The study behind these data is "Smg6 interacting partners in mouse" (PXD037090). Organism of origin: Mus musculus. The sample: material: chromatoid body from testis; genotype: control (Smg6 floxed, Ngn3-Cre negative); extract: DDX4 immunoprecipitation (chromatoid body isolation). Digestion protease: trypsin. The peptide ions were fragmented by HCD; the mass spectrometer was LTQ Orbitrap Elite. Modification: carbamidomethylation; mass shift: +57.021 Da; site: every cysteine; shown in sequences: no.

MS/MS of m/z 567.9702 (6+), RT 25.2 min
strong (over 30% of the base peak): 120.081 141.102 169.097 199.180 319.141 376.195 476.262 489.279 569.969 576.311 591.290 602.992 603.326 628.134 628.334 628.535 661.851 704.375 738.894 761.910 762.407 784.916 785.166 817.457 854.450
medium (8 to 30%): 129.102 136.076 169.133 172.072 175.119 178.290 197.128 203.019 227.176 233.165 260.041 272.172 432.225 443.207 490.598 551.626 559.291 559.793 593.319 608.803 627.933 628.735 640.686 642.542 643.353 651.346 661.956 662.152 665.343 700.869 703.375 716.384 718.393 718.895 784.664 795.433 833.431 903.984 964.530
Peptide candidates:
#1 VPAPCQYAHKLAFLVGQSIHREPNLSLSNR: high
PTMs: only the fixed ones | Precursor mass error: -0.1 ppm | Share of listed intensity explained: 34% | Source protein: Piwi-like protein 1 (Piwil1, Q9JMB7) | Residues: 829-858
Ion assignments:
y16+++ 13C: 603.326
y16+++: 602.992
y15++: 854.450
imm. F: 120.081
y11++: 661.851
y13++ 13C: 762.407
y15+++: 569.969
y13++: 761.910
y5+: 576.311
y4+: 489.279
y3+: 376.195
y16++: 903.984
imm. Y: 136.076
y17+++: 640.686
y10++: 593.319
b2+: 197.128
y12++ 13C: 718.895
y12++: 718.393
y1+: 175.119
a2+: 169.133